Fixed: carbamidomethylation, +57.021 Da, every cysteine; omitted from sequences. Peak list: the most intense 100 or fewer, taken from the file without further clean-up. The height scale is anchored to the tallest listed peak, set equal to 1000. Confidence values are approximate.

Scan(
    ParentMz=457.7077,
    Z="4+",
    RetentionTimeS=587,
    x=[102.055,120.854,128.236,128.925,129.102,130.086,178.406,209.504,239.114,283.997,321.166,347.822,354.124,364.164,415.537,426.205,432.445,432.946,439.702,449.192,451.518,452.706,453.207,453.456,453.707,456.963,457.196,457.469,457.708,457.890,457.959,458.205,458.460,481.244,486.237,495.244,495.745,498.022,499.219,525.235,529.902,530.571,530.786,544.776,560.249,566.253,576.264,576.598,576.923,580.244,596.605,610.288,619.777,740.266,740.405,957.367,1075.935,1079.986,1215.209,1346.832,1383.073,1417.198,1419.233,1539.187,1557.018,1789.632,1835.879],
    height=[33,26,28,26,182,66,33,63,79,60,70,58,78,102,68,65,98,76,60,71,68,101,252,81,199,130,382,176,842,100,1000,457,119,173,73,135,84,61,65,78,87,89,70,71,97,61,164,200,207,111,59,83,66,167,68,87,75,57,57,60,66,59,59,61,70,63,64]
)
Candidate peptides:
1. THEIEKNHVCSECGK [99%]
Molecular formula: C73H118N24O27S2 | Precursor error: -1.2 ppm | Share of listed intensity explained: 56% | Bonds covered: 8 of 14 | Precursor neutral mass: 1826.802 Da | Order not fixed by the main ion series: E3-I4, K6-H8, S11-E12, C13-K15
Peak assignments: 364.164 = y3; 580.244 = y5; 740.266 = y6; 530.571 = y13^3; 576.264 = y14^3; 432.445 = y14^4; 239.114 = b2; 481.244 = b4; 610.288 = b5; 495.244 = b8^2; 544.776 = b9^2; 129.102 = y1-18; 130.086 = y1-17; 486.237 = b8-18^2; 453.207 = prec-18^4; 453.456 = prec-17^4; 457.708 = prec^4; 102.055 = Imm-E; 457.959 = prec^4 M+1; 458.205 = prec^4 M+2; 458.460 = prec^4 M+3; 495.745 = b8^2 M+1; 576.598 = y14^3 M+1

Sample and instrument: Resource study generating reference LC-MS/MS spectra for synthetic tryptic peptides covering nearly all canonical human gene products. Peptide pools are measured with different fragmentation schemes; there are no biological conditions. Conditions of this sample: run type: standard. Dissociation method: HCD. These are synthetic peptides, not a digest.